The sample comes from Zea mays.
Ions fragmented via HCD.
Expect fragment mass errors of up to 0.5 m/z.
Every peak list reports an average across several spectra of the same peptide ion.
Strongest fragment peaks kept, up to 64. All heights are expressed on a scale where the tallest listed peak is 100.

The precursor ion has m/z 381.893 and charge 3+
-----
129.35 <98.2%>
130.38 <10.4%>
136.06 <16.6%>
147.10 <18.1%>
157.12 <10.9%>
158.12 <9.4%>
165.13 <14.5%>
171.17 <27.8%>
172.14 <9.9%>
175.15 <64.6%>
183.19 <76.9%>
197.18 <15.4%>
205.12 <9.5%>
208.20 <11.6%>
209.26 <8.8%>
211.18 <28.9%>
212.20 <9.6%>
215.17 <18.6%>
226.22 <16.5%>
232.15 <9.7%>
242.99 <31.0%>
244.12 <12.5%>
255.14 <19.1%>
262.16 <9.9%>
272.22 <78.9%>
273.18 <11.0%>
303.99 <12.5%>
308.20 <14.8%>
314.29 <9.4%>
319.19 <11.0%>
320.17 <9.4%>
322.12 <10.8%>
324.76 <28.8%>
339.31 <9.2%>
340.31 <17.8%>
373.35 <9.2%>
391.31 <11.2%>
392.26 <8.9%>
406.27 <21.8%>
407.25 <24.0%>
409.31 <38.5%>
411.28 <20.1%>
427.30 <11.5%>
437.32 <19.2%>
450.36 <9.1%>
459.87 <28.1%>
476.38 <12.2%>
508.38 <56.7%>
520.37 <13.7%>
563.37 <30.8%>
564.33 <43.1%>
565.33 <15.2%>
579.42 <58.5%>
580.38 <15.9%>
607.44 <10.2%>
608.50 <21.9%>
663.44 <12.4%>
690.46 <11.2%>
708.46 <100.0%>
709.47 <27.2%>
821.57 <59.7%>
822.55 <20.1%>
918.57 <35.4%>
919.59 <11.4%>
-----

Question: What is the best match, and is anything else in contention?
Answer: KPPLEAVHPR (very high, 99%)

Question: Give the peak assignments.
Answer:
175.15  y1
208.20  b2-H2O
226.22  b2
272.22  y2
391.31  y3-H2O
409.31  y3
411.28  y7(2+)
459.87  y8(2+)
476.38  b9-H2O(2+)
508.38  y4
579.42  y5
580.38  y5 iso1
708.46  y6
709.47  y6 iso1
821.57  y7
822.55  y7 iso1
918.57  y8
919.59  y8 iso1